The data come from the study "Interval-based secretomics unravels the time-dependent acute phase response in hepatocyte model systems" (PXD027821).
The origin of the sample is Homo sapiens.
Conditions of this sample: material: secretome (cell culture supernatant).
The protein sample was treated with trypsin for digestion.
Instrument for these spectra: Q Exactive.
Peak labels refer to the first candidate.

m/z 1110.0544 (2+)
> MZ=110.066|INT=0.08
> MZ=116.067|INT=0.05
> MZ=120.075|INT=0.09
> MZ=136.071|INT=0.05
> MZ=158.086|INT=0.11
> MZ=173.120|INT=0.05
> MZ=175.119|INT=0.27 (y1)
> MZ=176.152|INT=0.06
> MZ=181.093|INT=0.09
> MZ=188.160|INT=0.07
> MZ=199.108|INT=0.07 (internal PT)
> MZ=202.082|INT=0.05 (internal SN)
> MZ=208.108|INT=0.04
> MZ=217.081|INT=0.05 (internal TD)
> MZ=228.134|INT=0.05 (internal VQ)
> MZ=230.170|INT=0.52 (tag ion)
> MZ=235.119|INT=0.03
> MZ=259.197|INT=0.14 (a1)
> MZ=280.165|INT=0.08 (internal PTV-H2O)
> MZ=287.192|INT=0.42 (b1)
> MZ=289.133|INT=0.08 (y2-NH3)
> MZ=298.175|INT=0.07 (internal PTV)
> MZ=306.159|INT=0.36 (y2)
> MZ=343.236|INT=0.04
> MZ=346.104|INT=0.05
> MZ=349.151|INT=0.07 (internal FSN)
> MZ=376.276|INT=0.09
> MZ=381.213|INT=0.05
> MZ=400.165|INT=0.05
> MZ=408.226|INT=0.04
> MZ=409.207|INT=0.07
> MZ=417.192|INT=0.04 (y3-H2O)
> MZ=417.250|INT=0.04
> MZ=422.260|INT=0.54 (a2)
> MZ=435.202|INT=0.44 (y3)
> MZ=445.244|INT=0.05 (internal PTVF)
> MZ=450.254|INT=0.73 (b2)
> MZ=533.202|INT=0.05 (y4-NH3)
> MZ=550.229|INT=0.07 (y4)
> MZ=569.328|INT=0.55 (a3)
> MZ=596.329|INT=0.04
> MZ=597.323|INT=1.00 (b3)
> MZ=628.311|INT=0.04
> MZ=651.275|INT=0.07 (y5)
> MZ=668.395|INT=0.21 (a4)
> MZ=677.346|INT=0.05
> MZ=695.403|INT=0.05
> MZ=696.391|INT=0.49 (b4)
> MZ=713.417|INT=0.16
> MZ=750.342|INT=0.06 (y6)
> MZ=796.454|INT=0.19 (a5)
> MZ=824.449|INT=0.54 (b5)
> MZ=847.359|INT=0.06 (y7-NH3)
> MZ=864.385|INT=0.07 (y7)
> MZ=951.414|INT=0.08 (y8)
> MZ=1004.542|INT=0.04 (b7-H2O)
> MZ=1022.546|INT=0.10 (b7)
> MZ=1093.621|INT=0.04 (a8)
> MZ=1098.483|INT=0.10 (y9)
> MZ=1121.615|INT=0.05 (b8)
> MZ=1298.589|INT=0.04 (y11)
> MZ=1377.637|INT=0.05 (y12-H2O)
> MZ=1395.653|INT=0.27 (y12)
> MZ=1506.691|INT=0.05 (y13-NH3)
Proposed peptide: (tmt)-GYFVQPTVFSNVTDEMR
How sure: 99%
Formula: C97[13C]4H152N23[15N]O30S; Share of listed intensity explained: 85%; Backbone bonds with an ion: 16 of 16; Neutral mass: 2218.094 Da